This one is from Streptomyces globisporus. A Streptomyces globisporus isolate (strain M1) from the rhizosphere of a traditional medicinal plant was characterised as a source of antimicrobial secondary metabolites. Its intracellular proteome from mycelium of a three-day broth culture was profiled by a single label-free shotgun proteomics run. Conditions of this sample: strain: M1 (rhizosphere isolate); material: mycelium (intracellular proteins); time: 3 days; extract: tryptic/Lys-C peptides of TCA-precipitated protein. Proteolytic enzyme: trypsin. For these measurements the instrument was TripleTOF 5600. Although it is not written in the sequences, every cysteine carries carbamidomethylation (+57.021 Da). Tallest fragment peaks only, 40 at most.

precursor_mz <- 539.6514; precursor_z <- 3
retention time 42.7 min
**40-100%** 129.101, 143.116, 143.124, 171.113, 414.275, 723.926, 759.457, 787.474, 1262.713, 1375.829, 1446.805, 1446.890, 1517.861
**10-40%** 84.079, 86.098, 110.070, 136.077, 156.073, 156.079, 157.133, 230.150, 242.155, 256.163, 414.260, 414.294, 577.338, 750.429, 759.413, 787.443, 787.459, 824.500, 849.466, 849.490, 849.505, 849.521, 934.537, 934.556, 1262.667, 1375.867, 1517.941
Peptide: VAALAEKFPLYPGLK
Reliability: confident
Mods: none
Formula: C79H125N17O19
Calculated monoisotopic mass: 1615.9338 Da
Backbone bonds with an ion: 7 of 14
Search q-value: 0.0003
Protein: Serine hydroxymethyltransferase (glyA, A0ABN8USW8)
Protein positions: 405-419
Species: Streptomyces globisporus
Observed mass: 1615.932 Da
Annotated peaks:
86.098,imm L/I
129.101,y(1)-H2O
136.077,imm Y
143.116,a(2)
171.113,b(2)
414.275,y(4)
577.338,y(5)
723.926,y(13) 2+
750.429,y(14)-H2O 2+
787.474,y(7)
934.537,y(8)
1262.713,y(11)
1517.861,y(14)